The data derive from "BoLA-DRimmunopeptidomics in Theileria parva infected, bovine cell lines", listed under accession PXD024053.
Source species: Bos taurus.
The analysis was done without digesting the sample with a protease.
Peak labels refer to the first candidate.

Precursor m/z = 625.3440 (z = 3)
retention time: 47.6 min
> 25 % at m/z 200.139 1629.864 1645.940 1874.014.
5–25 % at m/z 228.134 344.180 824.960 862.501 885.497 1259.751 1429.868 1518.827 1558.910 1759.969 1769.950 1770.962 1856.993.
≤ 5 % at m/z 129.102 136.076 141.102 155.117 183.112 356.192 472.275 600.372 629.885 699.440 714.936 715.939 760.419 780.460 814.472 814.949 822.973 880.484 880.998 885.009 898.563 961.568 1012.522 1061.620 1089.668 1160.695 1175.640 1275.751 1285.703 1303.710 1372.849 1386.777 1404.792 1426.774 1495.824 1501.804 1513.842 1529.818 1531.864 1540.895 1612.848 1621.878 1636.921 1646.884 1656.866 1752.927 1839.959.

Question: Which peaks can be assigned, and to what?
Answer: 344.180 = y(3) +PLD, 472.275 = y(4) +K, 600.372 = y(5) +K, 699.440 = y(6) +V, 862.501 = y(7) +Y, 961.568 = y(8) +V, 1089.668 = y(9) +K, 1275.751 = y(10) +W, 1404.792 = y(11) +E, 1518.827 = y(12) +N, 1646.884 = y(13) +Q, 1759.969 = y(14) +I, 880.484 = y(14)++, 228.134 = b(2) +NI, 356.192 = b(3) +Q, 1012.522 = b(8), 1386.777 = y(11)-H2O, 1501.804 = y(12)-NH3, 1629.864 = y(13)-NH3, 814.949 = y(13)-H2O++, 200.139 = a(2), 1874.014 = parent, 136.076 = imm Y

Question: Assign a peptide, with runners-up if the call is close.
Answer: NIQNEWKVYVKKPLD
Assignment confidence: confident, 99%

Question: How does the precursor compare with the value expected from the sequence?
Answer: Expected m/z 625.3439; deviation +0.2 ppm.